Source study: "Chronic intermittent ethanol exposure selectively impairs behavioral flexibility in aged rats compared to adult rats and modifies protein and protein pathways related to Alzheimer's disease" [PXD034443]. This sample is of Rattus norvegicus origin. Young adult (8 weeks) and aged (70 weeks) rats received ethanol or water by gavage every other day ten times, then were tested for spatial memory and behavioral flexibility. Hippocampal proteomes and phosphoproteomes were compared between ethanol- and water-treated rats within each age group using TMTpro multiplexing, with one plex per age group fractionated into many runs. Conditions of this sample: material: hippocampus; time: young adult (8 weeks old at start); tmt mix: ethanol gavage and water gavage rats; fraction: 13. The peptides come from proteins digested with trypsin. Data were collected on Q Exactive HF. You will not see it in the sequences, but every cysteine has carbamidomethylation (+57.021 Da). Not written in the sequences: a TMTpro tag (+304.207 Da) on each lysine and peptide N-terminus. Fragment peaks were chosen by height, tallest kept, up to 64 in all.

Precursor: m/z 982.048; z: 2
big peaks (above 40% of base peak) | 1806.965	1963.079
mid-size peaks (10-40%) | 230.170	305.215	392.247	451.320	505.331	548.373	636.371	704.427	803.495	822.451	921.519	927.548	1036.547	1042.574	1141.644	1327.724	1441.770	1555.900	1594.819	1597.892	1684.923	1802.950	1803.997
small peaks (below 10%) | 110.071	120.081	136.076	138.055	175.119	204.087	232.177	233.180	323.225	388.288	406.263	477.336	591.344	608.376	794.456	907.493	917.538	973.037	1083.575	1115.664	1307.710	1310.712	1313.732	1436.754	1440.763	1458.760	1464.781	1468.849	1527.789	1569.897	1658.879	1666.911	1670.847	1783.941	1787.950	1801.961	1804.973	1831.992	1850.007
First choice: SLMWVN[Deamidated]KESFL - confident
Modified residues: deamidation on N6
Intensity explained: 57%
Cleavages seen: 10 of 10
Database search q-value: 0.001
Precursor neutral mass: 1962.081 Da
Residues the ladder does not order: none
Labelled peaks: 1963.08 (prec) | 636.37 (b_3) | 1036.55 (b_6) | 927.55 (y_5) | 822.45 (b_4) | 921.52 (b_5) | 1042.57 (y_6) | 1597.89 (b_8) | 1684.92 (b_9) | 392.25 (b_1) | 305.22 (whole tag) | 505.33 (b_2) | 1327.72 (y_8) | 1141.64 (y_7) | 1804.00 (a_10) | 1831.99 (b_10) | 794.46 (a_4) | 1468.85 (b_7) | 120.08 (imm. F) | 1458.76 (y_9) | 1666.91 (b_9-H2O) | 1569.90 (a_8) | 973.04 (prec-H2O^2) | 1440.76 (y_9-H2O) | 608.38 (a_3) | 477.34 (a_2) | 907.49 (b_10-H2O^2)